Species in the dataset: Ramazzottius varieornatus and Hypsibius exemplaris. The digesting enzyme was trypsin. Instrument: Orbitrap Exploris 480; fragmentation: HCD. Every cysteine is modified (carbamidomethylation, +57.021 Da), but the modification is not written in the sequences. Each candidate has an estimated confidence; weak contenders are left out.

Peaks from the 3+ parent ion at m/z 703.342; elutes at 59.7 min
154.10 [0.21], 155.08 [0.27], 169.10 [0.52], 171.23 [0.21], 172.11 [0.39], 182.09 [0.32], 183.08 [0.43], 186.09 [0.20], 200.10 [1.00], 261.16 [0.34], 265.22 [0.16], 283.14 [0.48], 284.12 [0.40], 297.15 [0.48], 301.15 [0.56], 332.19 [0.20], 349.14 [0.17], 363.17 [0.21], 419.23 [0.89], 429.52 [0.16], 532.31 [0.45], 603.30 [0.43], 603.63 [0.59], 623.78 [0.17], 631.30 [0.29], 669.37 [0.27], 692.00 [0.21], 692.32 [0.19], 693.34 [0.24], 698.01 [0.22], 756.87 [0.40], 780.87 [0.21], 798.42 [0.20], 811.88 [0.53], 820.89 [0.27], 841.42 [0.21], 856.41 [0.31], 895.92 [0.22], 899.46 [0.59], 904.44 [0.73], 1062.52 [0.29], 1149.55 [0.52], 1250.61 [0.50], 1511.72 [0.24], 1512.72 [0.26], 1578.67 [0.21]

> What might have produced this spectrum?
{"QATPAQGGFTSYTEHISANK": "99%"}

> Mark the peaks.
internal PA 169.10; a2 172.11; b2-H2O 182.09; b2-NH3 183.08; internal QG 186.09; b2 200.10; y2 261.16; b3-H2O 283.14; b3-NH3 284.12; internal PAQ 297.15; b3 301.15; y3 332.19; internal GGFT 363.17; y4 419.23; y5 532.31; y17^3+ 603.30; y17^3+ M+1 603.63; y6 669.37; b8-H2O 693.34; y7 798.42; y15-NH3^2+ 811.88; y17-NH3^2+ 895.92; y8 899.46; y17^2+ 904.44; y9 1062.52; y10 1149.55; y11 1250.61; y14 1511.72; y14 M+1 1512.72